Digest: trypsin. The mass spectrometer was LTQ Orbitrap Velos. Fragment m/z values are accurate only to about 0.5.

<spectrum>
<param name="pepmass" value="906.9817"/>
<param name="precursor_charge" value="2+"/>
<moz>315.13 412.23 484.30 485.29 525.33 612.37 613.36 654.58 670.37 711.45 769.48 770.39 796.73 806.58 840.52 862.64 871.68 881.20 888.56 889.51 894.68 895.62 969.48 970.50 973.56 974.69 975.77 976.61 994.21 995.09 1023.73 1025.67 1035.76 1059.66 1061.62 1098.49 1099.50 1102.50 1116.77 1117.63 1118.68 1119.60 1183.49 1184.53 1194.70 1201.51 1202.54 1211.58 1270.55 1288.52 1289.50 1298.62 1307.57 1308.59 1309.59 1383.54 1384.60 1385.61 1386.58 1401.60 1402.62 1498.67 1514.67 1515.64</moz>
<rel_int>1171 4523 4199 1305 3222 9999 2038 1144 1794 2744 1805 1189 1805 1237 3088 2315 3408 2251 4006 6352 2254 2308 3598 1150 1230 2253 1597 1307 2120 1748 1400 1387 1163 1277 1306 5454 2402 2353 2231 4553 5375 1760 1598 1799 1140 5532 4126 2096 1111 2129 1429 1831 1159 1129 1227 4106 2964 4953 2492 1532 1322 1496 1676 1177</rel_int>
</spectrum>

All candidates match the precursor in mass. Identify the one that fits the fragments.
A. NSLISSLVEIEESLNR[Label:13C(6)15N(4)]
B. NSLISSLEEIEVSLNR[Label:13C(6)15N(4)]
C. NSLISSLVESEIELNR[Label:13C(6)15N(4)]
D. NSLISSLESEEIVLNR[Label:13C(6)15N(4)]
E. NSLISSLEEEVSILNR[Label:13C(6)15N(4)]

NSLISSLEEEVSILNR[Label:13C(6)15N(4)], labeled E. b and y ions matched in the spectrum: 10 for A, 14 for B, 11 for C, 12 for D and 20 for E.

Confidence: 0.99
Identified fragments:
412.23: y3
525.33: y4
612.37: y5
711.45: y6
840.52: y7
969.48: y8
1098.49: y9
1211.58: y10
1298.62: y11
1385.61: y12
1498.67: y13
806.58: y14++
315.13: b3
973.56: b9
1102.50: b10
1201.51: b11
1288.52: b12
1401.60: b13
1514.67: b14
1183.49: b11-H2O
1184.53: b11-NH3
1270.55: b12-H2O
613.36: y5 iso1
970.50: y8 iso1
1099.50: y9 iso1
1202.54: b11 iso1
1289.50: b12 iso1
1386.58: y12 iso1
1402.62: b13 iso1
1515.64: b14 iso1